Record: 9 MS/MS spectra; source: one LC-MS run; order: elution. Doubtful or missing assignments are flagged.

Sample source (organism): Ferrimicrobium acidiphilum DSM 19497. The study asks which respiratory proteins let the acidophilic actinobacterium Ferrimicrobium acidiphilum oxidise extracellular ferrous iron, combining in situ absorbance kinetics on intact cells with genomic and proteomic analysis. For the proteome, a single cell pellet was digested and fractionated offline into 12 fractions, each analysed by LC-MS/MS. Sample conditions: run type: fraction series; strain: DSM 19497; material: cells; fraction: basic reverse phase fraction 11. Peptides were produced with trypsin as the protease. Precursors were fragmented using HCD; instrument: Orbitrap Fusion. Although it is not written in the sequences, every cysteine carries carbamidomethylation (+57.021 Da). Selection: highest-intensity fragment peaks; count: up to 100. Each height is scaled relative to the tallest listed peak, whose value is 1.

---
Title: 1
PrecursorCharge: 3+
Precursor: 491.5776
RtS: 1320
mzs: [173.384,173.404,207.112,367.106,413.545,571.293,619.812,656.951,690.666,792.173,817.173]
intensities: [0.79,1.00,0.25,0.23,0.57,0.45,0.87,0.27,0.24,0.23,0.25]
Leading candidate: SFPHFRPYHER 60%
Neutral mass: 1471.711 Da
Ion assignments: 207.112 = a(2) | 413.545 = y(9)³⁺ | 571.293 = y(8)²⁺ | 619.812 = y(9)²⁺

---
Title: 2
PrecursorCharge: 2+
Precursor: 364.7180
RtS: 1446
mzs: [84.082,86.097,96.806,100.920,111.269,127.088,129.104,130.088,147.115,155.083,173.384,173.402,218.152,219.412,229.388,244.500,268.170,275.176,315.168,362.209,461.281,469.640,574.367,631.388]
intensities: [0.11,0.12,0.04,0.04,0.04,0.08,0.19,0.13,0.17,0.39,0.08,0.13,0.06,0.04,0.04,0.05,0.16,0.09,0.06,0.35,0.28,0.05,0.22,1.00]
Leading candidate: unknown
Neutral mass: 727.421 Da

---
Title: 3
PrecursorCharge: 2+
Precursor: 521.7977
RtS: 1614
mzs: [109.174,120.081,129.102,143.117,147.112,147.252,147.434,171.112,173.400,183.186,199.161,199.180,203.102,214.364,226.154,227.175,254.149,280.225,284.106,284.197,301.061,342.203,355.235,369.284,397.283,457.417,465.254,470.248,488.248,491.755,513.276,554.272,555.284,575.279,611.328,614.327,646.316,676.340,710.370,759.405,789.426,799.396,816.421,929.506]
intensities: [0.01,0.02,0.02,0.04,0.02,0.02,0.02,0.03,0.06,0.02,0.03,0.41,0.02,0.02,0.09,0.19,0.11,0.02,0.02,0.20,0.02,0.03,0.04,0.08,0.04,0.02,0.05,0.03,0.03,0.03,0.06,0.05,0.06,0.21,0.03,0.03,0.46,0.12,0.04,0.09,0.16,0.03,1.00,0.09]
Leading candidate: no confident match
Neutral mass: 1041.581 Da

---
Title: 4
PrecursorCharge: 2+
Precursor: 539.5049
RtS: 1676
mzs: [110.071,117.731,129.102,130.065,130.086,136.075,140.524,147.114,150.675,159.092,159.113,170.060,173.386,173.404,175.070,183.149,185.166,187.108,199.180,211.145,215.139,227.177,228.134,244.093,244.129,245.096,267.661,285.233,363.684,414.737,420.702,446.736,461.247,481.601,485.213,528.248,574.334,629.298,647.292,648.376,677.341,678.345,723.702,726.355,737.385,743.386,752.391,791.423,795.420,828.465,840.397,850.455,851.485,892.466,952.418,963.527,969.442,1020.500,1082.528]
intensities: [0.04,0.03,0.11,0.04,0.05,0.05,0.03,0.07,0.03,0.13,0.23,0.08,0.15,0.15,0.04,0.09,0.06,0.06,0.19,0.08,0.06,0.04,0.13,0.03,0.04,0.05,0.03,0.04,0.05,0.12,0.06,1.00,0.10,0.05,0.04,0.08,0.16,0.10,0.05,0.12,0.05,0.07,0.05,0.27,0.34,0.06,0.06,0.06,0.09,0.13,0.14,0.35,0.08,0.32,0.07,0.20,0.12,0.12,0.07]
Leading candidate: no peptide assigned
Neutral mass: 1076.995 Da
Some peaks fit a peptide that may have been co-isolated: LLGAIHSDGVILENPTSHER [z=4] - 227.177 = b(2) | 629.298 = y(5) | 726.355 = y(6) | 840.397 = y(7) | 963.527 = b(10) | 969.442 = y(8) | 1082.528 = y(9)

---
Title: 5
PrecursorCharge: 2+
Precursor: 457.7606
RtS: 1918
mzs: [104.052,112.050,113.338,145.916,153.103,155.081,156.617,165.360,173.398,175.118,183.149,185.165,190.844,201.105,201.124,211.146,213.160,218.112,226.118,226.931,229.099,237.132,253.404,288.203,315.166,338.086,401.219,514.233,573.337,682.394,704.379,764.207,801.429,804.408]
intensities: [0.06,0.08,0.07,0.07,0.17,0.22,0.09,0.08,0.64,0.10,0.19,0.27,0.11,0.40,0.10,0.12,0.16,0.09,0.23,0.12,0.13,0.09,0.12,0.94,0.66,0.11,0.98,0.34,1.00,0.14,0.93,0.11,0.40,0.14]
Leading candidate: LPMGIDLR 85%
PTMs: none
Mass error: +1.2 ppm
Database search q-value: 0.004
Source protein: Deoxyguanosinetriphosphate triphosphohydrolase (dgt, A0A0D8FSV6)
Protein's organism: Ferrimicrobium acidiphilum
Neutral mass: 913.507 Da
Ion assignments: 104.052 = imm(M) | 175.118 = y(1) | 183.149 = a(2) | 201.105 = internal PM-CO | 211.146 = b(2) | 229.099 = internal PM | 288.203 = y(2) | 401.219 = y(7)²⁺ | 514.233 = internal PMGID | 573.337 = y(5) | 704.379 = y(6) | 801.429 = y(7)

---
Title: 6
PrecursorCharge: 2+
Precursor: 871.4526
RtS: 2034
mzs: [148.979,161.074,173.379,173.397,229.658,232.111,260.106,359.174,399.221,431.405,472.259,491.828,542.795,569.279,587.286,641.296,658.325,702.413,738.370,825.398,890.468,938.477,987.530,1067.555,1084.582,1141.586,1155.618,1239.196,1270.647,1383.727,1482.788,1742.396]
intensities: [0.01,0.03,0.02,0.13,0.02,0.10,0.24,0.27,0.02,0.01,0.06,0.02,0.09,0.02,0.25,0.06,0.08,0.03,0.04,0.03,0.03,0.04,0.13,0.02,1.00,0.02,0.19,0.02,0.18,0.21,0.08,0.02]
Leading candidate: GSITHIEGRYSPPTAR 60%
Neutral mass: 1740.891 Da
Ion assignments: 738.370 = b(7) | 1383.727 = y(12)

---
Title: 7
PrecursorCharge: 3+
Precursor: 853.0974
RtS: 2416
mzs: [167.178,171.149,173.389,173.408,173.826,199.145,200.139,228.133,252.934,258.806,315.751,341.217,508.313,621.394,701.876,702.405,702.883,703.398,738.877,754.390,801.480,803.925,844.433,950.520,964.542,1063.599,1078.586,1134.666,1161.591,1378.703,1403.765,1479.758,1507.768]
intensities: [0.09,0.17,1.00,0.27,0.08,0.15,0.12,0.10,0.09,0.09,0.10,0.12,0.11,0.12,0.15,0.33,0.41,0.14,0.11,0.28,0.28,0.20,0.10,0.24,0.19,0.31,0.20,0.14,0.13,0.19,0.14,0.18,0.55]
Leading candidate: no confident match
Neutral mass: 2556.270 Da

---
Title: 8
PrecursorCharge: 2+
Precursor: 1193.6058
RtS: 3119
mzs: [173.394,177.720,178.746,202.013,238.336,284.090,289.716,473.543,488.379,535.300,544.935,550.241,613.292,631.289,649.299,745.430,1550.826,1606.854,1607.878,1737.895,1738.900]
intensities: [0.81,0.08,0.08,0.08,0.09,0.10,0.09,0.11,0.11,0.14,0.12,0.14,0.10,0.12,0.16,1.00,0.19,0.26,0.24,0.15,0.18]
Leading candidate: none found
Neutral mass: 2385.197 Da

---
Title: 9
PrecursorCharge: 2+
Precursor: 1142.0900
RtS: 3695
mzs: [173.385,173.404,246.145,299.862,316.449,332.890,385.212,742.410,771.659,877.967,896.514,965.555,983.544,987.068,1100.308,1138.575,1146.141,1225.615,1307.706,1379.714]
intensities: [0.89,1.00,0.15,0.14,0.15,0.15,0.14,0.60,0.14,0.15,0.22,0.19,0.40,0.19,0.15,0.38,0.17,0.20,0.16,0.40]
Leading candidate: unassigned
Neutral mass: 2282.165 Da